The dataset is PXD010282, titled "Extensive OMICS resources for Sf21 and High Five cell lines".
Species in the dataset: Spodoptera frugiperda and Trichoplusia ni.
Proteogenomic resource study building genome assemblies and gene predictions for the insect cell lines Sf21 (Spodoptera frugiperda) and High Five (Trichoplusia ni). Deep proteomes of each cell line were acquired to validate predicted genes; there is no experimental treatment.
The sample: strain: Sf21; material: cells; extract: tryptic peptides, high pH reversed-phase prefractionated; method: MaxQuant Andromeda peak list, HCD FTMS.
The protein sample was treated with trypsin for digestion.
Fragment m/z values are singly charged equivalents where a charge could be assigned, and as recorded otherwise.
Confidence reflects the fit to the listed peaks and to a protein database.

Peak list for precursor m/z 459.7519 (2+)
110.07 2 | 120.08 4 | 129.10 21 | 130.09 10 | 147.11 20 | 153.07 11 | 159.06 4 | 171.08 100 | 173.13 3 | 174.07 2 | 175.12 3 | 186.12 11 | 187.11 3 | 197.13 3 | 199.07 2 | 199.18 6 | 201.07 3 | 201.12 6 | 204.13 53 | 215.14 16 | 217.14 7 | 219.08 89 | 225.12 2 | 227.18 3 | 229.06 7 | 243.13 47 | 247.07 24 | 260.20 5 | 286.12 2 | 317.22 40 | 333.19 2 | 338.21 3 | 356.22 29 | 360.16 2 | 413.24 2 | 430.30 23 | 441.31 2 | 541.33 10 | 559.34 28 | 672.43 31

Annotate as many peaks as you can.
| m/z | ion |
|---|---|
| 147.11 | y1 +K |
| 204.13 | y2 +G |
| 317.22 | y3 +L |
| 430.30 | y4 +L |
| 559.34 | y5 +E |
| 672.43 | y6 +I |
| 247.07 | b2 +DM |
| 360.16 | b3 +I |
| 129.10 | y1-H2O |
| 130.09 | y1-NH3 |
| 186.12 | y2-H2O |
| 187.11 | y2-NH3 |
| 541.33 | y5-H2O |
| 229.06 | b2-H2O |
| 219.08 | a2 |
| 199.18 | int(LL-CO) |
| 215.14 | int(IE-CO) |
| 225.12 | int(IE-H2O) |
| 227.18 | int(LL) |
| 243.13 | int(IE) |
| 338.21 | int(IEL-H2O) |
| 356.22 | int(IEL) |
| 413.24 | int(ELLG) |

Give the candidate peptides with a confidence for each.
DMIELLGK - 99%